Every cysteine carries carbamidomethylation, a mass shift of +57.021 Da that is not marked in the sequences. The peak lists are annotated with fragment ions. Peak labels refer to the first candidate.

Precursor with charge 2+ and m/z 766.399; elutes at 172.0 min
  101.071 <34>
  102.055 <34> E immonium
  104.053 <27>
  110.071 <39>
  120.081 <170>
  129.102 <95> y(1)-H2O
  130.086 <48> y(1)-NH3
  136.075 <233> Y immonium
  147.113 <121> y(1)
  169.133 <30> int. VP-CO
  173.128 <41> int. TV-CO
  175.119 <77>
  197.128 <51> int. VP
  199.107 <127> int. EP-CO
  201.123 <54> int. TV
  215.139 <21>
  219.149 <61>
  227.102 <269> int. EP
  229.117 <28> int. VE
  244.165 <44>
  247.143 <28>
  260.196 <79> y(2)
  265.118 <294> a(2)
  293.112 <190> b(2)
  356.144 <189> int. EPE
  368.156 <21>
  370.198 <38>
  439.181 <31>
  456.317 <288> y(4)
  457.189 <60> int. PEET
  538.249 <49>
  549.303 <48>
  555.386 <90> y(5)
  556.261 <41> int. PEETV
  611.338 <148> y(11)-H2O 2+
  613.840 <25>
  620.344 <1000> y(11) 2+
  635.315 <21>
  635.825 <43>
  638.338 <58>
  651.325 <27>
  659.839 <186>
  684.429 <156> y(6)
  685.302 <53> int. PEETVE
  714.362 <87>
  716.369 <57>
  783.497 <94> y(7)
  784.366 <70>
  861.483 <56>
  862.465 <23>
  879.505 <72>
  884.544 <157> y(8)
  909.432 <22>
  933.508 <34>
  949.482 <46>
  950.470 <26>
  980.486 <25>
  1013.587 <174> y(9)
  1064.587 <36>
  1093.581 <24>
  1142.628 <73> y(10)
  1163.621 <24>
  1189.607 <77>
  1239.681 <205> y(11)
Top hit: YEPEETVEVPVLK
Match confidence: very strong
PTMs: none
Explained intensity: 72%

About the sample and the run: The specimen is from Homo sapiens. Experimental condition: material: cell line; strain: 59M. Protease for the digest: trypsin. The experiment used HCD for fragmentation.